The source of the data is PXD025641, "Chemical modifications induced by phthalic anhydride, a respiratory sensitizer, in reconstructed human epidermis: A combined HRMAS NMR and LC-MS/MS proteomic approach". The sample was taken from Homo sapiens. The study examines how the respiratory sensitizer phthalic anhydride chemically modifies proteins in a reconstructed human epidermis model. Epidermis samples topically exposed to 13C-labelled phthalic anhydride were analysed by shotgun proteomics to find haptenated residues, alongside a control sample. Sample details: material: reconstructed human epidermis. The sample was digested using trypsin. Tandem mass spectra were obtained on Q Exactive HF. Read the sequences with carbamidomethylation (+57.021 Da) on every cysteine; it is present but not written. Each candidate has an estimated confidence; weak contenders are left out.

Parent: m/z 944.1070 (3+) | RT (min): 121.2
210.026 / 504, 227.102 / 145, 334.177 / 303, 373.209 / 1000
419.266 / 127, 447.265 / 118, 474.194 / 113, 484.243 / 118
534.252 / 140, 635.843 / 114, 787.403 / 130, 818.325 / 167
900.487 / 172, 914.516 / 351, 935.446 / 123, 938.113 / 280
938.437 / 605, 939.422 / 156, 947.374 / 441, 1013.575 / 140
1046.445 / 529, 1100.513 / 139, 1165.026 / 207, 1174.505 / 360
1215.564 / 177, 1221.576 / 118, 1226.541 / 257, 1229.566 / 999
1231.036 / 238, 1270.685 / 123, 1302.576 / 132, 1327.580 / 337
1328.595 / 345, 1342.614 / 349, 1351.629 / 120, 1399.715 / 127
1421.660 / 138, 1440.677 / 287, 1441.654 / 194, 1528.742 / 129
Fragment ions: 227.102 internal EP, 373.209 y3, 474.194 b7++, 484.243 y4-H2O, 635.843 y10++, 787.403 y6, 818.325 b6, 900.487 y7, 938.113 precursor-H2O+++, 938.437 precursor-NH3+++, 947.374 b7, 1013.575 y8, 1046.445 b8, 1100.513 b17++, 1165.026 b18++, 1174.505 b9, 1229.566 b19++, 1270.685 y10, 1302.576 b10, 1342.614 b21++, 1351.629 y21-NH3++, 1399.715 y11, 1528.742 y12
Assignment: [Gln->pyro-Glu]-QYREEEEVQQEEEQLLREEPEK - 99%
Elemental formula: C119H184N32O48
Calculated mass: 2829.2941 Da
Intensity explained: 63%
Backbone bonds with an ion: 14 of 21
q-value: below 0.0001